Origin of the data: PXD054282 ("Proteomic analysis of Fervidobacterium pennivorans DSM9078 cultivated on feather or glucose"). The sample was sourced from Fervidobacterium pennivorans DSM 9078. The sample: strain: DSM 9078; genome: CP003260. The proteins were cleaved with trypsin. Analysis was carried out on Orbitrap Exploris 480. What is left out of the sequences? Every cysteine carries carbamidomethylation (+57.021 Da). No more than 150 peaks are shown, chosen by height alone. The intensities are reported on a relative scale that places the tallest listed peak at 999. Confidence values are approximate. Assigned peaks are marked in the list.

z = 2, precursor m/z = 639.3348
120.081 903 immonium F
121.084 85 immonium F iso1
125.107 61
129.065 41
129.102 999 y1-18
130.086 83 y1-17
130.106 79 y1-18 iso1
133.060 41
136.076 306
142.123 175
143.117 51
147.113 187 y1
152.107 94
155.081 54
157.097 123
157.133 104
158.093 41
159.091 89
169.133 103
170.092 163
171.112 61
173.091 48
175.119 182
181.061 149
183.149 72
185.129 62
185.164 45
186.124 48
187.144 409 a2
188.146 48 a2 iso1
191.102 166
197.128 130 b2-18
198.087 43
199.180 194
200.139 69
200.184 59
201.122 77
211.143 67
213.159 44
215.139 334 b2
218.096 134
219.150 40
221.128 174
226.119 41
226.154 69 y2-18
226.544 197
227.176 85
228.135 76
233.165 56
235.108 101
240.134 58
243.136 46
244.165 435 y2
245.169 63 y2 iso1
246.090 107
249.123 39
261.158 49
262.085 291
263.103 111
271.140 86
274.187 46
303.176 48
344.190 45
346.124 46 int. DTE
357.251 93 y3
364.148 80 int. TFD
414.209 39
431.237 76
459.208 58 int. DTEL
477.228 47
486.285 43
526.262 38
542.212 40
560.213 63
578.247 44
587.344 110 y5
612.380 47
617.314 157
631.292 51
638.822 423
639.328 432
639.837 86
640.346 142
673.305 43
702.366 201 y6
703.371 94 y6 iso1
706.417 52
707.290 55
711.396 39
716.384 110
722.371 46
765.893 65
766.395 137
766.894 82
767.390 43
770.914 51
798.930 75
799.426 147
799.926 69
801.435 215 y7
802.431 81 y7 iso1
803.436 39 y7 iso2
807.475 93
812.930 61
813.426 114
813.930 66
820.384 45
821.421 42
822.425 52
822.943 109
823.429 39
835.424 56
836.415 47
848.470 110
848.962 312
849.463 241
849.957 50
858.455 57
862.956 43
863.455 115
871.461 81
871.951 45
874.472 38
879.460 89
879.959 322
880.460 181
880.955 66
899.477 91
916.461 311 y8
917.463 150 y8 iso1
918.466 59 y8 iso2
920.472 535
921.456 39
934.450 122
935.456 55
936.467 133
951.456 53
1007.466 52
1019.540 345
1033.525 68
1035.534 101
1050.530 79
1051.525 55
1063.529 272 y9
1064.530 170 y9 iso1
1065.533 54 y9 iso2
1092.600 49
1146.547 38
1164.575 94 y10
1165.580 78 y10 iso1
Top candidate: LTFDVDTELPK
Estimated probability: 0.99
Precursor mass error: -0.0 ppm
Protein match: Beta-propeller domain-containing protein, methanol dehydrogenase (Ferpe_1857, H9UEG4)
Residues: 167-177
Species: Fervidobacterium pennivorans
Termini: one end was not made by the enzyme